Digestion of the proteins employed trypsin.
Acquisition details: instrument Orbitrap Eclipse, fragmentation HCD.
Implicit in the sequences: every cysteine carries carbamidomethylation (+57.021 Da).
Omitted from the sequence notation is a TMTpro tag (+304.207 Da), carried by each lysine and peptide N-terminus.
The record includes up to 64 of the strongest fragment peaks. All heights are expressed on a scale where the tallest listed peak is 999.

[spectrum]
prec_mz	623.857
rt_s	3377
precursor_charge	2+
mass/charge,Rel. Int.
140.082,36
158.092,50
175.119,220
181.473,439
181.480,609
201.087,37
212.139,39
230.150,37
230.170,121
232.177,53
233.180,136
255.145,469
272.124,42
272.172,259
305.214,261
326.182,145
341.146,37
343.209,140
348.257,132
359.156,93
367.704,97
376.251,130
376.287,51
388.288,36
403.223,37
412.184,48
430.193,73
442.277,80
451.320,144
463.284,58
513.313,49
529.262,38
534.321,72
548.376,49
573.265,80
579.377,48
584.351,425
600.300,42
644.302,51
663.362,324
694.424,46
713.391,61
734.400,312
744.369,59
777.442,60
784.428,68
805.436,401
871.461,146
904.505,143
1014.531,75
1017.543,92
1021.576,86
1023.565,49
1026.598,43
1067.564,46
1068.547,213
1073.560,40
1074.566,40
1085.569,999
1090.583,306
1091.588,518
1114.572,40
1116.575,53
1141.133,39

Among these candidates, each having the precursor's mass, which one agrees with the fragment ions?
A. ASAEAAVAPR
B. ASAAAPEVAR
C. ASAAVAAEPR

Answer: A

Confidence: confident, 99%
Peak identities: [(158.092, "y_1-NH3+"), (175.119, "y_1+"), (255.145, "y_2-NH3+"), (272.124, "internal-AEA"), (272.172, "y_2+"), (305.214, "tag ion"), (326.182, "y_3-NH3+"), (343.209, "y_3+"), (348.257, "a_1+"), (359.156, "internal-SAEA"), (376.251, "b_1+"), (442.277, "y_4+"), (463.284, "b_2+"), (513.313, "y_5+"), (534.321, "b_3+"), (584.351, "y_6+"), (663.362, "b_4+"), (713.391, "y_7+"), (734.400, "b_5+"), (777.442, "a_6+"), (784.428, "y_8+"), (805.436, "b_6+"), (871.461, "y_9+"), (904.505, "b_7+")]